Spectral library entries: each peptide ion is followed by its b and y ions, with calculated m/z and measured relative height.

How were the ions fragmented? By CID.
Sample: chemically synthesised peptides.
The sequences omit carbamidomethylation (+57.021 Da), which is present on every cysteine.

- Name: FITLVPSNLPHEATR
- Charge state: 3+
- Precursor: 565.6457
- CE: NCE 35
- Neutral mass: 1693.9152
m/z (Th) | norm. int. | Annotation
---: | ---: | ---:
261.16 | 8 | b2
347.20 | 2 | y3
355.68 | 2 | y6^2
362.21 | 4 | b3
412.22 | 7 | y7^2
469.25 | 4 | y8^2
475.29 | 5 | b4
476.25 | 2 | y4
512.76 | 3 | y9^2
574.36 | 12 | b5
610.82 | 36 | y11^2
613.31 | 2 | y5
667.36 | 8 | y12^2
710.36 | 25 | y6
717.89 | 100 | y13^2
774.43 | 1 | y14^2
823.44 | 2 | y7
937.48 | 2 | y8

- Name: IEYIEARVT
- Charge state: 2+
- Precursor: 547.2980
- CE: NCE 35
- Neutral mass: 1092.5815
m/z (Th) | norm. int. | Annotation
---: | ---: | ---:
219.13 | 20 | y2
243.13 | 40 | b2
344.70 | 2 | y6^2
375.24 | 11 | y3
406.20 | 25 | b3
426.23 | 17 | y7^2
438.23 | 20 | b7^2
446.27 | 26 | y4
487.77 | 61 | b8^2
490.76 | 14 | y8^2
519.28 | 22 | b4
575.31 | 50 | y5
648.32 | 11 | b5
688.40 | 28 | y6
719.36 | 6 | b6
851.46 | 100 | y7
875.46 | 18 | b7
974.53 | 16 | b8
980.50 | 2 | y8

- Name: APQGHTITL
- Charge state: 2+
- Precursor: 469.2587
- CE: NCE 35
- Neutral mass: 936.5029
m/z (Th) | norm. int. | Annotation
---: | ---: | ---:
169.10 | 6 | b2
233.15 | 73 | y2
246.12 | 1 | b5^2
296.65 | 1 | b6^2
297.16 | 3 | b3
321.18 | 4 | y6^2
346.23 | 6 | y3
353.19 | 9 | b7^2
354.18 | 9 | b4
385.21 | 7 | y7^2
403.71 | 100 | b8^2
433.74 | 79 | y8^2
447.28 | 72 | y4
491.24 | 13 | b5
592.28 | 10 | b6
641.36 | 13 | y6
705.37 | 100 | b7
769.42 | 12 | y7
806.42 | 36 | b8

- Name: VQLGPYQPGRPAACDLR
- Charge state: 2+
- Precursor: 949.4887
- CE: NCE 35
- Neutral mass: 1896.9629
m/z (Th) | norm. int. | Annotation
---: | ---: | ---:
288.20 | 22 | y2
556.79 | 1 | y10^2
634.30 | 1 | y5
750.87 | 1 | y13^2
779.38 | 2 | y14^2
786.41 | 2 | b7
802.39 | 16 | y7
835.93 | 5 | y15^2
940.49 | 4 | b9
1096.59 | 17 | b10
1112.56 | 3 | y10
1264.68 | 1 | b12
1335.72 | 1 | b13
1610.77 | 100 | b15
1723.86 | 4 | b16

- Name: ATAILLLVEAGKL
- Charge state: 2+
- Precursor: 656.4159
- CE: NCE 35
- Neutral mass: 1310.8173
m/z (Th) | norm. int. | Annotation
---: | ---: | ---:
244.13 | 3 | b3
260.20 | 6 | y2
317.22 | 4 | y3
357.21 | 9 | b4
388.26 | 10 | y4
470.30 | 13 | b5
517.30 | 18 | y5
534.85 | 6 | y10^2
570.37 | 1 | y11^2
583.38 | 53 | b6
590.87 | 54 | b12^2
616.37 | 17 | y6
620.90 | 4 | y12^2
696.47 | 100 | b7
729.45 | 11 | y7
795.53 | 51 | b8
842.53 | 12 | y8
924.58 | 18 | b9
955.62 | 13 | y9
995.61 | 17 | b10
1052.64 | 25 | b11
1068.70 | 4 | y10
1139.74 | 3 | y11
1180.73 | 33 | b12

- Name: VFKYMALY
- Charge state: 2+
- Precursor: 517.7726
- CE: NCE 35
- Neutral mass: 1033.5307
m/z (Th) | norm. int. | Annotation
---: | ---: | ---:
182.08 | 64 | y1
247.14 | 18 | b2
269.65 | 3 | b4^2
295.17 | 17 | y2
335.18 | 2 | b5^2
366.20 | 8 | y3
370.69 | 2 | b6^2
375.24 | 5 | b3
394.70 | 1 | y6^2
427.24 | 52 | b7^2
468.24 | 3 | y7^2
497.24 | 6 | y4
538.30 | 3 | b4
660.31 | 9 | y5
669.34 | 16 | b5
740.38 | 24 | b6
788.40 | 74 | y6
853.46 | 100 | b7
935.47 | 8 | y7

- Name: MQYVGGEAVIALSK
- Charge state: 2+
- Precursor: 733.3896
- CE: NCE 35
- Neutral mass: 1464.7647
m/z (Th) | norm. int. | Annotation
---: | ---: | ---:
234.14 | 4 | y2
260.11 | 20 | b2
347.23 | 3 | y3
418.27 | 11 | y4
423.17 | 33 | b3
522.24 | 19 | b4
531.35 | 12 | y5
579.26 | 6 | b5
603.84 | 5 | y12^2
630.42 | 6 | y6
636.28 | 2 | b6
667.87 | 3 | y13^2
701.46 | 10 | y7
765.32 | 3 | b7
830.50 | 5 | y8
836.36 | 3 | b8
887.52 | 23 | y9
935.43 | 8 | b9
944.54 | 100 | y10
1043.61 | 46 | y11
1048.51 | 10 | b10
1119.55 | 6 | b11
1206.67 | 70 | y12
1232.63 | 12 | b12
1319.67 | 2 | b13

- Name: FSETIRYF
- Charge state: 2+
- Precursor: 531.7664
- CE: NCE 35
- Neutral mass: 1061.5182
m/z (Th) | norm. int. | Annotation
---: | ---: | ---:
166.09 | 7 | y1
235.11 | 32 | b2
299.67 | 2 | y4^2
329.15 | 26 | y2
350.19 | 1 | y5^2
364.15 | 7 | b3
367.70 | 5 | b6^2
414.72 | 6 | y6^2
449.23 | 16 | b7^2
458.23 | 6 | y7^2
465.20 | 24 | b4
485.25 | 62 | y3
578.28 | 7 | b5
598.33 | 50 | y4
699.38 | 85 | y5
734.38 | 37 | b6
828.43 | 100 | y6
897.45 | 34 | b7
915.46 | 23 | y7

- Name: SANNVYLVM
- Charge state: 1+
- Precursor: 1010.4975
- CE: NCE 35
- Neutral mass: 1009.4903
m/z (Th) | norm. int. | Annotation
---: | ---: | ---:
486.23 | 9 | b5
525.27 | 2 | y4
649.29 | 8 | b6
762.38 | 28 | b7
861.45 | 100 | b8

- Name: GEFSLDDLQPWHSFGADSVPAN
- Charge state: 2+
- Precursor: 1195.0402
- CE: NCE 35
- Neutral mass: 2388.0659
m/z (Th) | norm. int. | Annotation
---: | ---: | ---:
400.22 | 1 | y4
421.17 | 2 | b4
487.25 | 2 | y5
534.26 | 3 | b5
602.28 | 2 | y6
649.28 | 8 | b6
673.32 | 4 | y7
730.34 | 5 | y8
764.31 | 4 | b7
830.38 | 6 | b14^2
858.89 | 8 | b15^2
870.90 | 1 | y16^2
877.39 | 26 | b8
894.40 | 3 | b16^2
928.42 | 2 | y17^2
951.92 | 4 | b17^2
995.43 | 10 | b18^2
1005.45 | 50 | b9
1028.47 | 17 | y19^2
1044.97 | 71 | b19^2
1093.49 | 10 | b20^2
1101.50 | 15 | y11
1102.51 | 19 | b10
1129.01 | 53 | b21^2
1166.53 | 11 | y21^2
1287.58 | 5 | y12
1288.58 | 7 | b11
1384.63 | 100 | y13
1425.64 | 7 | b12
1512.69 | 14 | y14
1625.77 | 12 | y15
1659.74 | 16 | b14
1716.77 | 3 | b15
1740.80 | 8 | y16
1787.80 | 17 | b16
1855.82 | 3 | y17
1902.83 | 13 | b17
1989.86 | 7 | b18

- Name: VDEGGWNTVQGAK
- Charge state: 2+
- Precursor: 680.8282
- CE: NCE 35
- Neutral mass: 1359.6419
m/z (Th) | norm. int. | Annotation
---: | ---: | ---:
215.10 | 9 | b2
218.15 | 2 | y2
275.17 | 30 | y3
302.18 | 4 | y6^2
344.15 | 9 | b3
359.20 | 4 | y7^2
401.17 | 6 | b4
403.23 | 39 | y4
458.19 | 6 | b5
480.75 | 2 | y9^2
502.30 | 25 | y5
509.26 | 2 | y10^2
573.78 | 57 | y11^2
603.35 | 44 | y6
631.29 | 19 | y12^2
644.27 | 26 | b6
717.39 | 100 | y7
758.31 | 15 | b7
859.36 | 8 | b8
903.47 | 40 | y8
958.43 | 14 | b9
960.49 | 33 | y9
1017.51 | 55 | y10
1086.49 | 21 | b10
1143.51 | 3 | b11
1146.55 | 15 | y11
1214.54 | 20 | b12
1261.58 | 4 | y12